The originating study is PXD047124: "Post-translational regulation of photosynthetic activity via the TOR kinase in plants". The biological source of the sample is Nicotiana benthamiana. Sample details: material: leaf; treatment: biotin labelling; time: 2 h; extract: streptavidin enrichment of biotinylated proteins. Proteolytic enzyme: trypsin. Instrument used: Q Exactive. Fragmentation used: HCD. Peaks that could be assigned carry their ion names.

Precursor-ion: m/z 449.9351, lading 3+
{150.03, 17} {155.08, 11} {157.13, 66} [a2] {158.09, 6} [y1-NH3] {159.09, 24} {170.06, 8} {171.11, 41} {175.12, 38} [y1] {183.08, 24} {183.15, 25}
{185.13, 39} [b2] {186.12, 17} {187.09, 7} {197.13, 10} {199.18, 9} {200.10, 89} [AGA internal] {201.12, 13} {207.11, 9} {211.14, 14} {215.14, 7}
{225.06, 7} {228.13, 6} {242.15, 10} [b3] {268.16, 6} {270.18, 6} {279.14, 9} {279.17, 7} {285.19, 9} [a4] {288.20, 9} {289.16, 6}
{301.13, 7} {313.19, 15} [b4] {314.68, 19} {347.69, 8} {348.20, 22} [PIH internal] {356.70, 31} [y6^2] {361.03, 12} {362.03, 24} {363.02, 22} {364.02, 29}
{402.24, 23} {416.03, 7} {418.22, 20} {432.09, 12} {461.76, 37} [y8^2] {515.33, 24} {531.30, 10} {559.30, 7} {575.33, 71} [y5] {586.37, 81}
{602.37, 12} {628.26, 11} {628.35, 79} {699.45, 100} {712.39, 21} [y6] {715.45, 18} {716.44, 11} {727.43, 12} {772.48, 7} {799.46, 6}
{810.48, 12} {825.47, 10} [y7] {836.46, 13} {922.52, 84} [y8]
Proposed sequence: LAGALPIHPGFVR
Estimated confidence: low
Next best: LAGAIPIHPGFVR (low)